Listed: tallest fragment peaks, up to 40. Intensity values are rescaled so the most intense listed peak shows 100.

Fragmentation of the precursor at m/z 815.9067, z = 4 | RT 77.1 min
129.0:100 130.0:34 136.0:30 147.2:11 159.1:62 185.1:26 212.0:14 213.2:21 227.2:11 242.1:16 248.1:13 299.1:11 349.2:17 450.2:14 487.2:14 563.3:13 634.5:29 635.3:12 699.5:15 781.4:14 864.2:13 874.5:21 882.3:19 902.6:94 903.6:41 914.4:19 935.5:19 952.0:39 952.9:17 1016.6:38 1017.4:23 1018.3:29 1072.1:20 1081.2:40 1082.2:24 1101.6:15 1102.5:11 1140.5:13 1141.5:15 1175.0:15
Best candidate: VLKPNFGASWEEVGDAYEKEETFALTTTK
Certainty: secure
Not ruled out: none found
Elemental formula: C148H222N34O49; Precursor error: +1.6 ppm; Intensity explained: 65%; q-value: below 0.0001; Residues the ladder does not order: V1-L2, K3-F6, G7-S9, G14-K19
Peaks accounted for: {"y1-H2O": 129.0, "imm Y": 136.0, "y1": 147.2, "imm W": 159.1, "a2": 185.1, "b2": 213.2, "y2": 248.1, "y3": 349.2, "y4": 450.2, "y5": 563.3, "y6": 634.5, "b6": 699.5, "y7": 781.4, "y8": 882.3, "y16 2+": 902.6, "b9": 914.4, "y17 2+": 952.0, "y18 2+": 1016.6, "y19-H2O 2+": 1072.1, "y19 2+": 1081.2, "y10": 1140.5}

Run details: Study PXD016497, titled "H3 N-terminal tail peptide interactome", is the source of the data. The sample is from Xenopus laevis. The sample: material: egg extract; extract: biotinylated H3.3 N-terminal tail peptide pull-down, streptavidin beads. Peptides were generated by digestion with trypsin. Tandem mass spectra were obtained on Orbitrap Fusion by means of HCD fragmentation. Fragments were measured at unit resolution, so match them within 0.5 m/z.